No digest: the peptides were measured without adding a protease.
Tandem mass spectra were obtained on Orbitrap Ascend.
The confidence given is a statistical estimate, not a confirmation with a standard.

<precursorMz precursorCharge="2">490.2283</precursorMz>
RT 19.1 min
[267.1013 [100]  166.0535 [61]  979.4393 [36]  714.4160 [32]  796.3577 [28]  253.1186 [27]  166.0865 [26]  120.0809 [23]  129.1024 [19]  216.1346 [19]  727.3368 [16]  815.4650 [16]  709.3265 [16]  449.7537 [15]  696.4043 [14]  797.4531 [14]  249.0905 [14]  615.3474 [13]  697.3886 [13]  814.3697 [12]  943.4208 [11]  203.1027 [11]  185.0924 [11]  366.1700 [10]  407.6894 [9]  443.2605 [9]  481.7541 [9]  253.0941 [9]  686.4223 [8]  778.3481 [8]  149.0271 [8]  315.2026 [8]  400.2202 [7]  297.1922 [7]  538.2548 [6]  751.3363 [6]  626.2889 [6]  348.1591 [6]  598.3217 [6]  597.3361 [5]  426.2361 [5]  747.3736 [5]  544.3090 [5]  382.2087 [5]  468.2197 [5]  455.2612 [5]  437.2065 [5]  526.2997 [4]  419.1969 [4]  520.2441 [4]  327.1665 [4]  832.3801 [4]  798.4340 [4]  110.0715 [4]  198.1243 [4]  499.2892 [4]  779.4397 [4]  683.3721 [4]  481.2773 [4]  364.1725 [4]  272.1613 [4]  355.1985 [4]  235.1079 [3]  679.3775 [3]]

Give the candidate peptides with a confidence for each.
SKHDSATSF
P(correct): 0.99

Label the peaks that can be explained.
110.0715 is imm H | 120.0809 is imm F | 166.0865 is y(1)+ | 198.1243 is b(2)-H2O+ | 216.1346 is b(2)+ | 235.1079 is y(2)-H2O+ | 253.1186 is y(2)+ | 364.1725 is b(7)++ | 407.6894 is b(8)++ | 468.2197 is b(4)+ | 626.2889 is b(6)+ | 709.3265 is b(7)-H2O+ | 727.3368 is b(7)+ | 796.3577 is b(8)-H2O+ | 814.3697 is b(8)+
Looks chimeric with: SKVQTAVTM[Oxidation] (2+, m/z 490.76): 166.0535 is y(1)+ | 267.1013 is y(2)+ | 315.2026 is b(3)+ | 366.1700 is y(3)+ | 437.2065 is y(4)+ | 443.2605 is b(4)+ | 538.2548 is y(5)+ | 544.3090 is b(5)+ | 615.3474 is b(6)+ | 714.4160 is b(7)+ | 815.4650 is b(8)+